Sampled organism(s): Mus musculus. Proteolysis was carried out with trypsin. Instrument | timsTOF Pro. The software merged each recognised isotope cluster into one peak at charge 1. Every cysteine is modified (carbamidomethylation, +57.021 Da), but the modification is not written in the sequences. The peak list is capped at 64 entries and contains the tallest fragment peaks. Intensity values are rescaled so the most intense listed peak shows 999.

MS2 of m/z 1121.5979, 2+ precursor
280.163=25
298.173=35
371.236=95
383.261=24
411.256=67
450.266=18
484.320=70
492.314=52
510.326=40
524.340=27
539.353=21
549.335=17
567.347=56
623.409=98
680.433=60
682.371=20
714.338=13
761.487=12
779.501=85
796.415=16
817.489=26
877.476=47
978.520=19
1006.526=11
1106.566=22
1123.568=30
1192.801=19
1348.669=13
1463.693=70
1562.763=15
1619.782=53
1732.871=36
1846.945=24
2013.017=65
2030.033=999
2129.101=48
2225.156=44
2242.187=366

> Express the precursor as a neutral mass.
In daltons, 2241.181, from (m/z − 1.00728) × 2.

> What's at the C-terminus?
R = arginine.

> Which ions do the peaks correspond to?
PSI-H2O internal (280.163), PSI internal (298.173), y3+ (371.236), PSII internal (411.256), y4+ (484.320), b5-H2O+ (492.314), b5+ (510.326), PSIIGV internal (567.347), b6+ (623.409), b7+ (680.433), b8-H2O+ (761.487), b8+ (779.501), y7+ (817.489), y18-H2O++ (1006.526), y9+ (1106.566), y11+ (1348.669), y12+ (1463.693), y13+ (1562.763), y14+ (1619.782), y15+ (1732.871), y18-NH3+ (2013.017), y18+ (2030.033), y19+ (2129.101), precursor+ (2242.187)

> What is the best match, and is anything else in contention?
IVPSIIGVN(+0.98)NQECGYILPVR
Probability correct: 95%
Runners-up: n/a